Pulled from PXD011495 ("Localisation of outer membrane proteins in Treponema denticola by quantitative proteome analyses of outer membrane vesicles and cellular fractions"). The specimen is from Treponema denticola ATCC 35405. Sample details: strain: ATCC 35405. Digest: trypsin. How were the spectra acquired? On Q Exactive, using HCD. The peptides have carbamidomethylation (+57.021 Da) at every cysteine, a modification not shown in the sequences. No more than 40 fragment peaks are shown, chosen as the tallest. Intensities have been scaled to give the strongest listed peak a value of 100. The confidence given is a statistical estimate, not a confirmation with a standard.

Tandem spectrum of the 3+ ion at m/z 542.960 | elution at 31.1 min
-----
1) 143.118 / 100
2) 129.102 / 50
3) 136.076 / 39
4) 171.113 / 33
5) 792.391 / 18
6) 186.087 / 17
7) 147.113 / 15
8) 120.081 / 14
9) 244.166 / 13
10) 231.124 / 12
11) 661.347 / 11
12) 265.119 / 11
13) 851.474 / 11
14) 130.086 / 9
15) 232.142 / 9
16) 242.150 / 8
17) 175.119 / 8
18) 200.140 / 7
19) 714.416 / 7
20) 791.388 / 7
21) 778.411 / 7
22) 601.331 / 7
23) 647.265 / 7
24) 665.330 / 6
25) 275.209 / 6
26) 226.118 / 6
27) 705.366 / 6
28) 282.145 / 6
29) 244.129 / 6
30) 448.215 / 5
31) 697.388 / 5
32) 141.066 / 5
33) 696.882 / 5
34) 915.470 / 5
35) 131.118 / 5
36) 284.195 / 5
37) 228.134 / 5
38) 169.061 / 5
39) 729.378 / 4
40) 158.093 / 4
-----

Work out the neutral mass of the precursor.
Multiplying (m/z − 1.00728) by 3 gives a neutral mass of 1625.858 Da.

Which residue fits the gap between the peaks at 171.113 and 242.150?
Gap of 71.037 observed, consistent with residue mass 71.037 for alanine (A).

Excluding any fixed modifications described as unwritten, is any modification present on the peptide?
Yes, this peptide carries oxidation on M12.

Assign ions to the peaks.
mz,ion
147.113,y1+ +K
275.209,y2+ +K
665.330,y5+ +ENM(+15.99)
778.411,y6+ +I
915.470,y7+ +H
171.113,b2+ +GL
242.150,b3+ +A
129.102,y1-H2O+
130.086,y1-NH3+
601.331,y5-CH4SO+
714.416,y6-CH4SO+
851.474,y7-CH4SO+
143.118,a2+

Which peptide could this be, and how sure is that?
GLANLDKHIENM(+15.99)KK
Confidence: 0.99